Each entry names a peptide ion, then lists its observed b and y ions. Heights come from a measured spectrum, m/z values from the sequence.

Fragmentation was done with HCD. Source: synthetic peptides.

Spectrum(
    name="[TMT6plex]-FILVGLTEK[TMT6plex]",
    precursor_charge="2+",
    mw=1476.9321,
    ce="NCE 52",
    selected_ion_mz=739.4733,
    Mz=[376.276, 377.239, 490.323, 505.318, 603.407, 606.366, 702.475, 719.450, 759.497, 776.472, 875.540],
    height=[14, 100, 44, 5, 15, 5, 3, 1, 3, 2, 1],
    annotation=["y(1)", "b(1)", "b(2)", "y(2)", "b(3)", "y(3)", "b(4)", "y(4)", "b(5)", "y(5)", "y(6)"]
)

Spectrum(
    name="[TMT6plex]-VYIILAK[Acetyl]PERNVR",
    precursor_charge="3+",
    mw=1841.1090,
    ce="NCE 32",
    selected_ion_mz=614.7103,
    Mz=[175.119, 272.669, 274.187, 329.239, 385.717, 492.302, 562.830, 605.386, 619.372, 675.914, 718.470, 757.446, 770.427, 784.972, 831.554, 834.506, 902.591, 1072.697, 1298.792],
    height=[89, 64, 11, 49, 13, 24, 13, 79, 18, 20, 92, 100, 28, 41, 42, 79, 49, 23, 16],
    annotation=["y(1)", "y(4) 2+", "y(2)", "b(1)", "y(6) 2+", "b(2)", "y(9) 2+", "b(3)", "y(10) 2+", "y(11) 2+", "b(4)", "y(12) 2+", "y(6)", "b(11) 2+", "b(5)", "b(12) 2+", "b(6)", "b(7)", "b(9)"]
)

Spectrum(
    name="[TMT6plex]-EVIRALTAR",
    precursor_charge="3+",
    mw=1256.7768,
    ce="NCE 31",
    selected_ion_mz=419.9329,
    Mz=[175.119, 246.156, 347.204, 359.213, 364.237, 399.755, 400.759, 450.293, 456.297, 458.281, 460.288, 506.821, 531.325, 542.340, 571.365],
    height=[56, 11, 39, 39, 39, 11, 6, 50, 22, 100, 39, 56, 83, 50, 33],
    annotation=["y(1)", "y(2)", "y(3)", "b(1)", "b(4) 2+", "b(5) 2+", "y(7) 2+", "y(8) 2+", "b(6) 2+", "b(2)", "y(4)", "b(7) 2+", "y(5)", "b(8) 2+", "b(3)"]
)

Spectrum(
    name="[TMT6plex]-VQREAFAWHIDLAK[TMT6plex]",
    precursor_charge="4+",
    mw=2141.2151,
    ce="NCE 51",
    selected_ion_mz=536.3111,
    Mz=[224.160, 307.203, 329.239, 371.724, 376.276, 394.899, 407.243, 447.313, 457.297, 480.777, 516.295, 528.282, 560.397, 609.335, 613.398, 675.424, 742.441, 788.508, 813.478, 848.462, 960.546, 1031.583, 1217.663],
    height=[2, 18, 41, 25, 94, 3, 43, 100, 28, 91, 74, 3, 53, 13, 4, 45, 4, 7, 10, 5, 19, 21, 4],
    annotation=["y(2) 2+", "b(3) 2+", "b(1)", "b(4) 2+", "y(1)", "y(8) 3+", "b(5) 2+", "y(2)", "b(2)", "b(6) 2+", "b(7) 2+", "b(11) 3+", "y(3)", "b(8) 2+", "b(3)", "y(4)", "b(4)", "y(5)", "b(5)", "b(12) 2+", "b(6)", "b(7)", "b(8)"]
)

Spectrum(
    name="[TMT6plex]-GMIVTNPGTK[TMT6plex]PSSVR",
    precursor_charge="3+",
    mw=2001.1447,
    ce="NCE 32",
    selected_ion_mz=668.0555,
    Mz=[175.119, 287.192, 361.219, 418.232, 451.785, 502.309, 531.316, 545.304, 579.346, 630.385, 636.367, 686.891, 729.431, 731.432, 736.425, 792.967, 821.474, 845.475, 858.487, 864.990, 914.524, 1003.610, 1060.631, 1100.597, 1157.684, 1271.727, 1372.775, 1471.843],
    height=[46, 12, 4, 23, 7, 9, 41, 40, 100, 41, 21, 21, 61, 24, 24, 18, 5, 52, 11, 22, 44, 10, 11, 4, 33, 9, 11, 4],
    annotation=["y(1)", "b(1)", "y(3)", "b(2)", "y(6) 2+", "y(7) 2+", "b(3)", "y(5)", "y(9) 2+", "b(4)", "y(10) 2+", "y(11) 2+", "b(10) 2+", "b(5)", "y(12) 2+", "y(13) 2+", "b(12) 2+", "b(6)", "y(14) 2+", "b(13) 2+", "b(14) 2+", "y(7)", "y(8)", "b(9)", "y(9)", "y(10)", "y(11)", "y(12)"]
)

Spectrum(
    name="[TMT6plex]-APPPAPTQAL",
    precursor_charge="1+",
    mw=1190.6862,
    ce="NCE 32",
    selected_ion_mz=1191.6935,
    Mz=[301.207, 331.198, 398.260, 495.313, 529.298, 600.335, 663.403, 697.388, 794.441, 891.493, 989.562],
    height=[16, 2, 14, 1, 17, 2, 10, 15, 56, 100, 2],
    annotation=["b(1)", "y(3)", "b(2)", "b(3)", "y(5)", "y(6)", "b(5)", "y(7)", "y(8)", "y(9)", "b(8)"]
)

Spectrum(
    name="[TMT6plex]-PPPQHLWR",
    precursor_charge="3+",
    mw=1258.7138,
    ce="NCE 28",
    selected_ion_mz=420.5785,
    Mz=[175.119, 306.174, 327.223, 361.198, 393.727, 418.730, 424.276, 450.269, 467.256, 474.282, 521.328, 543.308, 611.341, 649.387, 739.400, 786.446, 836.453, 933.505],
    height=[20, 71, 66, 51, 50, 2, 12, 12, 4, 100, 2, 4, 99, 76, 17, 2, 11, 6],
    annotation=["y(1)", "y(4) 2+", "b(1)", "y(2)", "b(5) 2+", "y(6) 2+", "b(2)", "b(6) 2+", "y(7) 2+", "y(3)", "b(3)", "b(7) 2+", "y(4)", "b(4)", "y(5)", "b(5)", "y(6)", "y(7)"]
)

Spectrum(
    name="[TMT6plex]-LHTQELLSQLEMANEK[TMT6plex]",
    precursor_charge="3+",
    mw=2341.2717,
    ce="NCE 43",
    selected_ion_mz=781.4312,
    Mz=[240.660, 291.184, 343.254, 355.213, 376.276, 411.223, 419.735, 476.277, 480.313, 505.318, 532.819, 576.335, 581.361, 619.361, 640.364, 690.398, 709.419, 821.439, 838.462, 950.481, 951.546, 1063.566, 1064.630, 1151.662],
    height=[4, 5, 12, 25, 25, 7, 100, 38, 22, 10, 5, 3, 11, 15, 1, 14, 8, 9, 20, 6, 10, 2, 4, 1],
    annotation=["b(2) 2+", "b(3) 2+", "b(1)", "b(4) 2+", "y(1)", "y(5) 2+", "b(5) 2+", "b(6) 2+", "b(2)", "y(2)", "b(7) 2+", "b(8) 2+", "b(3)", "y(3)", "b(9) 2+", "y(4)", "b(4)", "y(5)", "b(5)", "y(6)", "b(6)", "y(7)", "b(7)", "b(8)"]
)

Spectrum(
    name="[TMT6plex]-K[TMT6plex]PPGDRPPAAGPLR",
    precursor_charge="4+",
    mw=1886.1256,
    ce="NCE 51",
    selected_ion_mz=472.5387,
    Mz=[175.119, 257.161, 288.203, 294.218, 341.206, 342.744, 370.566, 385.256, 389.732, 402.917, 419.781, 435.268, 442.277, 458.947, 467.783, 477.295, 482.626, 501.633, 513.314, 553.807, 555.345, 584.352, 587.428, 602.333, 650.860, 681.404, 778.457, 953.582],
    height=[100, 3, 5, 51, 4, 11, 2, 8, 5, 5, 15, 1, 19, 3, 7, 41, 1, 1, 27, 1, 1, 27, 23, 5, 4, 42, 50, 3],
    annotation=["y(1)", "y(5) 2+", "y(2)", "b(1) 2+", "y(7) 2+", "b(2) 2+", "b(6) 3+", "y(3)", "y(8) 2+", "b(7) 3+", "b(4) 2+", "b(8) 3+", "y(4)", "b(9) 3+", "y(9) 2+", "b(5) 2+", "b(10) 3+", "b(11) 3+", "y(5)", "y(11) 2+", "b(6) 2+", "y(6)", "b(1)", "y(12) 2+", "y(13) 2+", "y(7)", "y(8)", "b(5)"]
)

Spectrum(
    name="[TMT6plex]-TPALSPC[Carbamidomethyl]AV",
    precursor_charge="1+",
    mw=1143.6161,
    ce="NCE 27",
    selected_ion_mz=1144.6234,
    Mz=[331.218, 349.154, 446.207, 499.308, 533.239, 612.392, 646.323, 699.424, 814.413, 956.507, 1027.544],
    height=[26, 2, 26, 17, 8, 49, 2, 100, 50, 8, 15],
    annotation=["b(1)", "y(3)", "y(4)", "b(3)", "y(5)", "b(4)", "y(6)", "b(5)", "y(8)", "b(7)", "b(8)"]
)